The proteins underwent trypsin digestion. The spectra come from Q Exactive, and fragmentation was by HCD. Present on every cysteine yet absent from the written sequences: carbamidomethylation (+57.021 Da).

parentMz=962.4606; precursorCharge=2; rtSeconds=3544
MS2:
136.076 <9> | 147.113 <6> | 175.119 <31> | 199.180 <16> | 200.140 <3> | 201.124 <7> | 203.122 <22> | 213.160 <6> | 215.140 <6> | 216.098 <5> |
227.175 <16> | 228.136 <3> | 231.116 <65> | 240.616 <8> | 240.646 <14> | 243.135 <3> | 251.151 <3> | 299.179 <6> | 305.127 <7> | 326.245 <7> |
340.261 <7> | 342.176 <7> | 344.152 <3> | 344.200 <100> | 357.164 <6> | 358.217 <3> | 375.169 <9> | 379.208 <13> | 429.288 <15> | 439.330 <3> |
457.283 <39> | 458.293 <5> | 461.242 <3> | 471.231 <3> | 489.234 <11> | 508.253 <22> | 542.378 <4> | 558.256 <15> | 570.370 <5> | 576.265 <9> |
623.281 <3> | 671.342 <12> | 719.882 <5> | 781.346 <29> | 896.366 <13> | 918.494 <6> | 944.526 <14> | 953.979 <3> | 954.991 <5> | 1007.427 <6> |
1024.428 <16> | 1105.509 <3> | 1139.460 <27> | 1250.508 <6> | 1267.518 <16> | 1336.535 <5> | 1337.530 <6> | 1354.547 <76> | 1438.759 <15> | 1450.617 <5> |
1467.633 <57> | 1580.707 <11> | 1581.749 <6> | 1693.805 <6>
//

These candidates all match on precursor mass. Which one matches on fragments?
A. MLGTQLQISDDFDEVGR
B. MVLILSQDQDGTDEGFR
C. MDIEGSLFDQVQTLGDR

Choice B (MVLILSQDQDGTDEGFR).

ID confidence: 0.99
Marked peaks: {"175.119": "y1+", "379.208": "y3+", "508.253": "y4+", "623.281": "y5+", "781.346": "y7+", "896.366": "y8+", "1024.428": "y9+", "1139.460": "y10+", "1267.518": "y11+", "1354.547": "y12+", "1467.633": "y13+", "1580.707": "y14+", "1693.805": "y15+", "231.116": "b2+", "344.200": "b3+", "457.283": "b4+", "570.370": "b5+", "1336.535": "y12-H2O+", "1337.530": "y12-NH3+", "1450.617": "y13-NH3+", "203.122": "a2+", "429.288": "a4+", "199.180": "internal LI-CO", "201.124": "internal LS", "213.160": "internal VL", "216.098": "internal SQ", "227.175": "internal LI", "326.245": "internal VLI", "340.261": "internal LIL", "439.330": "internal VLIL"}